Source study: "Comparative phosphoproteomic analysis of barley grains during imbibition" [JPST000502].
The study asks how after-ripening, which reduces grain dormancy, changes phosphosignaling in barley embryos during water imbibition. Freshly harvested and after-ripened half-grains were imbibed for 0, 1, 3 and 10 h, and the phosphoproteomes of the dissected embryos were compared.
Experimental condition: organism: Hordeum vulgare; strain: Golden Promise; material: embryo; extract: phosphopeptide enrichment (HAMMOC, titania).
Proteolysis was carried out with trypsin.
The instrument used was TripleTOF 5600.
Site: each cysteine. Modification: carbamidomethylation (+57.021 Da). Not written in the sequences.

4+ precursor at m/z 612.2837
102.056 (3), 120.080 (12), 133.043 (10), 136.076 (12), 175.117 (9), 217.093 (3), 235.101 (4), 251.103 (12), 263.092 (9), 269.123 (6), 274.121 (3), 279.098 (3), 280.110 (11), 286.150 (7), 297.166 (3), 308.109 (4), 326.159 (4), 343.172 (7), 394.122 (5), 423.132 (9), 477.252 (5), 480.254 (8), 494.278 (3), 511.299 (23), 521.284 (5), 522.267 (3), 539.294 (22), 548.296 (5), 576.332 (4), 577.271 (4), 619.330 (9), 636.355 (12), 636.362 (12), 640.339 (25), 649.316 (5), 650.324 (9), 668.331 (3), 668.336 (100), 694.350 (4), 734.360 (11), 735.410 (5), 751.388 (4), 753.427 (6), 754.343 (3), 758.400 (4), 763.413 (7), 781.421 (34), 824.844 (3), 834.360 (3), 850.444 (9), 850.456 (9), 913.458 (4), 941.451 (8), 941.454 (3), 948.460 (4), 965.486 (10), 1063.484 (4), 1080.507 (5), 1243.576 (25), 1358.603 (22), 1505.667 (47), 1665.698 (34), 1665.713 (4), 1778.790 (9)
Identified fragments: 668.34 -> b6 | 1505.67 -> y12 | 1665.70 -> y13 | 781.42 -> b7 | 640.34 -> a6 | 1243.58 -> y10 | 511.30 -> a5 | 1358.60 -> y11 | 539.29 -> b5 | 636.36 -> y5 | 251.10 -> internal DY-CO | 120.08 -> immonium F | 136.08 -> immonium Y | 280.11 -> internal CF-CO | 734.36 -> y6-NH3 | 965.49 -> y8 | 133.04 -> immonium C(cam) | 619.33 -> y5-NH3 | 850.46 -> y7 | 175.12 -> y1 | 423.13 -> internal CFD | 650.32 -> b6-H2O | 1778.79 -> y14 | 941.45 -> b8 | 763.41 -> b7-H2O | 286.15 -> b2 | 343.17 -> b3 | 269.12 -> b2-NH3 | 753.43 -> a7 | 1080.51 -> y9 | 548.30 -> y4-NH3 | 394.12 -> internal DYD | 521.28 -> b5-H2O | 477.25 -> y3-NH3 | 308.11 -> internal CF | 751.39 -> y6 | 1063.48 -> y9-NH3 | 948.46 -> y8-NH3 | 913.46 -> a8 | 326.16 -> b6-NH3^2+ | 279.10 -> internal DY | 274.12 -> internal IC | 522.27 -> b5-NH3 | 102.06 -> a1 | 824.84 -> y13-NH3^2+ | 494.28 -> y3
Possible peptides:
  ERGPVEICFDYDDVDAAYRR (high, 99%)
Modified residues: only the fixed ones | Precursor error: +1.5 ppm | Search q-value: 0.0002 | Stretches of unproven order: E1-R2, P4-V5, Y18-R19